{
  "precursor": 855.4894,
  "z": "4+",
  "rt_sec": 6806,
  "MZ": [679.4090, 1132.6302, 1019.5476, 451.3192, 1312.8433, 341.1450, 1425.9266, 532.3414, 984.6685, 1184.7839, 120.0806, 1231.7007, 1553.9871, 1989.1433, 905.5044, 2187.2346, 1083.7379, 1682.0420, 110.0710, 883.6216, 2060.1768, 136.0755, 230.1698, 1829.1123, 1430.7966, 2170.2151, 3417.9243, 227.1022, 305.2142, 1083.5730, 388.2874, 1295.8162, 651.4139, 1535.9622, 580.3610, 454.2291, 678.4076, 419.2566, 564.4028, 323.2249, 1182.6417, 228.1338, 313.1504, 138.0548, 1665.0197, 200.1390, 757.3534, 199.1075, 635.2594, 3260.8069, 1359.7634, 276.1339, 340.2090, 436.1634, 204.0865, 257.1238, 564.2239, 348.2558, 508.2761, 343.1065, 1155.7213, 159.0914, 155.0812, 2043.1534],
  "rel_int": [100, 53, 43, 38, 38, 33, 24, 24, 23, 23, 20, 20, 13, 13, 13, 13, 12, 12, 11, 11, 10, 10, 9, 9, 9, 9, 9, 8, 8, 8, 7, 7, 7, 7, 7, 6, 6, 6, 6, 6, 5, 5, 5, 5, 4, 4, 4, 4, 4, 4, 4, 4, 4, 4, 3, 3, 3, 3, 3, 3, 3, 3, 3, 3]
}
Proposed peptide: [TMTpro]-NLFPENLVQAC[Carbamidomethyl]FQQIQTVTK[TMTpro]K[TMTpro] - almost certain, 99%
Elemental formula: C136[13C]21H255N33[15N]6O42S; Calculated mass: 3417.9264 Da; Mass error: +0.6 ppm; Share of listed intensity explained: 82%; Bonds covered: 19 of 20; Order not fixed by the main ion series: P4-E5
Annotation: 451.3192 is y1 +K[TMTpro] | 883.6216 is y2 +K[TMTpro] | 984.6685 is y3 +T | 1083.7379 is y4 +V | 1184.7839 is y5 +T | 1312.8433 is y6 +Q | 1425.9266 is y7 +I | 1553.9871 is y8 +Q | 1682.0420 is y9 +Q | 1829.1123 is y10 +F | 1989.1433 is y11 +C[Carbamidomethyl] | 2060.1768 is y12 +A | 419.2566 is b1 +[TMTpro]-N | 532.3414 is b2 +L | 679.4090 is b3 +F | 905.5044 is b5 +PE | 1019.5476 is b6 +N | 1132.6302 is b7 +L | 1231.7007 is b8 +V | 1359.7634 is b9 +Q | 1430.7966 is b10 +A | 1295.8162 is y6-NH3 | 1535.9622 is y8-H2O | 1665.0197 is y9-NH3 | 2043.1534 is y12-NH3 | 2170.2151 is y13-H2O | 651.4139 is a3 | 199.1075 is internal PE-CO | 200.1390 is internal NL-CO | 227.1022 is internal PE | 228.1338 is internal NL | 257.1238 is internal QQ | 276.1339 is internal FQ | 341.1450 is internal PEN | 436.1634 is internal C[Carbamidomethyl]FQ | 454.2291 is internal PENL | 564.2239 is internal C[Carbamidomethyl]FQQ | 120.0806 is F immonium | 305.2142 is tag ion

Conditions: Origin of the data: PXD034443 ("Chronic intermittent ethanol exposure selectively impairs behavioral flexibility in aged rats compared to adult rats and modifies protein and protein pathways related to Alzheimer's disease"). The analysed material came from Rattus norvegicus. Sample details: material: hippocampus; time: aged (70 weeks old at start); extract: phosphopeptide enrichment; tmt mix: ethanol gavage and water gavage rats; fraction: 11. Protein digestion was performed with trypsin. Mass spectrometer used: Q Exactive HF.